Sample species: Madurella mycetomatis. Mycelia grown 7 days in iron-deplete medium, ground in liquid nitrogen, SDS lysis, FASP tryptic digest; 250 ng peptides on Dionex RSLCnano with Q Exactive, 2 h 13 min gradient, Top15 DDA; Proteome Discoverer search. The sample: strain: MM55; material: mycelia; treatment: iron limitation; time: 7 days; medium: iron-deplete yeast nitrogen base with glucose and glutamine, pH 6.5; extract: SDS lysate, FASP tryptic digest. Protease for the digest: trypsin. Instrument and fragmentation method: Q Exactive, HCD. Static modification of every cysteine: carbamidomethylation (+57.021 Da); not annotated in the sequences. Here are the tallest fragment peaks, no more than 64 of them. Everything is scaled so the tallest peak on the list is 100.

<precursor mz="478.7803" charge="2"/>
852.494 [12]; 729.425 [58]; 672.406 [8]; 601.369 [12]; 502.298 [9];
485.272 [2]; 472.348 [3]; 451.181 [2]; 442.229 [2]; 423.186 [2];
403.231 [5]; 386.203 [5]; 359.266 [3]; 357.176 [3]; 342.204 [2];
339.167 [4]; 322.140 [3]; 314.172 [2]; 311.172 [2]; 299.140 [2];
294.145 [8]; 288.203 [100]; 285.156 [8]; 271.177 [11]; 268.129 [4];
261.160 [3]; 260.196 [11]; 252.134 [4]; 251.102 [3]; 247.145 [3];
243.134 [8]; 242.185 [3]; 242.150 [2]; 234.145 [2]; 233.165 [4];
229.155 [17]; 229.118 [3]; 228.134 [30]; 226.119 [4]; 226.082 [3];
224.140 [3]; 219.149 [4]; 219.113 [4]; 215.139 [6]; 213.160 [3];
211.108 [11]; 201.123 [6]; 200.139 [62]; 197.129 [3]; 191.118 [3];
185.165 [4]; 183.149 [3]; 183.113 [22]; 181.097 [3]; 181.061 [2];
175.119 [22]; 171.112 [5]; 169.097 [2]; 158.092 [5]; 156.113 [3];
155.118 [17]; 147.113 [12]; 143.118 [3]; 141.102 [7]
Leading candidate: NLGAVVDLR (99%)
Modified residues: none | Formula: C41H73N13O13 | Calculated monoisotopic mass: 955.5451 Da | From protein: UTP--glucose-1-phosphate uridylyltransferase (MMYC01_210161, A0A175VPZ3) | Residues: 269-277 | Protein's organism: Madurella mycetomatis | Measured neutral mass: 955.546 Da | Specificity: one end was not made by the enzyme | Order not shown by the fragments: N1-L2
What each peak is:
852.494 [12] ?; 729.425 [58] y7; 672.406 [8] y6; 601.369 [12] y5; 502.298 [9] y4;
485.272 [2] y4-NH3; 472.348 [3] ?; 451.181 [2] ?; 442.229 [2] ?; 423.186 [2] ?;
403.231 [5] y3; 386.203 [5] y3-NH3; 359.266 [3] ?; 357.176 [3] ?; 342.204 [2] ?;
339.167 [4] b4-NH3; 322.140 [3] ?; 314.172 [2] int VVD; 311.172 [2] ?; 299.140 [2] ?;
294.145 [8] ?; 288.203 [100] y2; 285.156 [8] b3; 271.177 [11] y2-NH3; 268.129 [4] b3-NH3;
261.160 [3] ?; 260.196 [11] ?; 252.134 [4] ?; 251.102 [3] ?; 247.145 [3] ?;
243.134 [8] ?; 242.185 [3] ?; 242.150 [2] int LGA; 234.145 [2] ?; 233.165 [4] ?;
229.155 [17] ?; 229.118 [3] int DL; 228.134 [30] b2; 226.119 [4] ?; 226.082 [3] ?;
224.140 [3] ?; 219.149 [4] ?; 219.113 [4] ?; 215.139 [6] ?; 213.160 [3] ?;
211.108 [11] b2-NH3; 201.123 [6] int DL-CO; 200.139 [62] a2; 197.129 [3] ?; 191.118 [3] ?;
185.165 [4] ?; 183.149 [3] ?; 183.113 [22] ?; 181.097 [3] ?; 181.061 [2] ?;
175.119 [22] y1; 171.112 [5] int LG; 169.097 [2] ?; 158.092 [5] y1-NH3; 156.113 [3] ?;
155.118 [17] ?; 147.113 [12] ?; 143.118 [3] int LG-CO; 141.102 [7] ?